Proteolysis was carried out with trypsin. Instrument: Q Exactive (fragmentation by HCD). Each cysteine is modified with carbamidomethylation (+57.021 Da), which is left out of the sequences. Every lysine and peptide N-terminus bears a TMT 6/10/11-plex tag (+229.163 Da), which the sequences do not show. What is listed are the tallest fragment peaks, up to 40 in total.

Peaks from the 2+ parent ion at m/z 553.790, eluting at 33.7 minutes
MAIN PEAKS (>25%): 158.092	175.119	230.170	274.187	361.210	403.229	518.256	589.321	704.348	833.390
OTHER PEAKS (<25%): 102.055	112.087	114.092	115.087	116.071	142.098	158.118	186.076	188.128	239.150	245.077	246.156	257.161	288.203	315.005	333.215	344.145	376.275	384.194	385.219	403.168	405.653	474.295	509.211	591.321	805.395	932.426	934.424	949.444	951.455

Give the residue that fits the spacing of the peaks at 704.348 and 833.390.
Observed 129.042, residue mass 129.043, matched to glutamate (E).

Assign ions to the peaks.
175.12	y1 +R
274.19	y2 +V
403.23	y3 +E
518.26	y4 +D
361.21	b1 +M
474.30	b2 +I
589.32	b3 +D
704.35	b4 +D
833.39	b5 +E
158.09	y1-NH3
257.16	y2-NH3
385.22	y3-H2O
333.22	a1
805.40	a5
245.08	int(DE)
344.15	int(IDD)
102.06	imm(E)
112.09	imm(R-NH3)
230.17	cleaved tag

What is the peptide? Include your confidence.
MIDDEVR
Match confidence: 99%

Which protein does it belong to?
Mitochondrial inner membrane m-AAA protease component AFG3L2 (Afg3l2, Q8JZQ2), residues 695 to 701.

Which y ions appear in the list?
y1, y2, y3 and y4.